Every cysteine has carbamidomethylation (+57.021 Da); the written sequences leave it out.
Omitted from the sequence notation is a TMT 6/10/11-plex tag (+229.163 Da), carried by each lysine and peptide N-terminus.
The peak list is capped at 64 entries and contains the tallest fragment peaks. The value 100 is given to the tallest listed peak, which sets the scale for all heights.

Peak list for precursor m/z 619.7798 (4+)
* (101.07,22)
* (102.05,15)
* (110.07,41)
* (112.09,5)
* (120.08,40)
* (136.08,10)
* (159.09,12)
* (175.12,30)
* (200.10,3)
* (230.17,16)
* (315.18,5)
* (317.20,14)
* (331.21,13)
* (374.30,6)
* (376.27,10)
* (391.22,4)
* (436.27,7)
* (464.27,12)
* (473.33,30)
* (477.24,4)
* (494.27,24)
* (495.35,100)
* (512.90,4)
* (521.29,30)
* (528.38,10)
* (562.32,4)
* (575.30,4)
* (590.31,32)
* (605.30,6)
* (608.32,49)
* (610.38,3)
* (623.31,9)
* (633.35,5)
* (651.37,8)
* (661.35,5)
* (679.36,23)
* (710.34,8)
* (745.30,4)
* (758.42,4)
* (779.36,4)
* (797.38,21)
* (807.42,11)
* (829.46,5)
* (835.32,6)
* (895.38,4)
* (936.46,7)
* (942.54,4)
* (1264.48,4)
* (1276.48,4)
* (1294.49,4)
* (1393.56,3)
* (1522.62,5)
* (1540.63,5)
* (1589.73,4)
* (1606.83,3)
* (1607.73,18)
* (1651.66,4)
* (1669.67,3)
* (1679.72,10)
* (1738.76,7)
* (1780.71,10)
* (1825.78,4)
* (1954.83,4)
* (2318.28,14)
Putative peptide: SFGSAQEFVWASDSSEYGVR plus a calcium ion in place of two protons (+37.947 Da), site not determined
Confidence: 0.90
Protein: Coatomer subunit beta' (NEMVEDRAFT_v1g239070, A7RL77)
Residues: 387-406
Organism: Nematostella vectensis
Observed mass: 2475.090 Da
Annotated peaks: b4 (608.32) | immonium F (120.08) | b4-H2O (590.31) | b3 (521.29) | y1 (175.12) | y4 (494.27) | b5 (679.36) | immonium Q (101.07) | y7 (797.38) | cleaved tag (230.17) | immonium E (102.05) | b1 (317.20) | y3 (331.21) | b2 (464.27) | immonium W (159.09) | b6 (807.42) | b13 (1679.72) | y15-NH3 (1780.71) | immonium Y (136.08) | y5 (623.31) | a5 (651.37) | y6 (710.34) | a2 (436.27) | b7 (936.46) | y5-H2O (605.30) | b5-H2O (661.35) | immonium R-NH3 (112.09) | y13-H2O (1522.62) | y13 (1540.63) | y7-H2O (779.36) | y11-H2O (1276.48) | y11 (1294.49) | y14-H2O (1651.66) | y4-NH3 (477.24) | y12 (1393.56) | internal-AQ (200.10) | y14 (1669.67)

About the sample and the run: The material is from Nematostella vectensis. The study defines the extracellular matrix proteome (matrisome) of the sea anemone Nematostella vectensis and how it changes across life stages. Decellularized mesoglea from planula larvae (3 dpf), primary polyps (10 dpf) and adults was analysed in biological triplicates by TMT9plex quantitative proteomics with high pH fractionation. Conditions of this sample: material: decellularized mesoglea (extracellular matrix). Protein cleavage by trypsin. Acquisition was done on Q Exactive.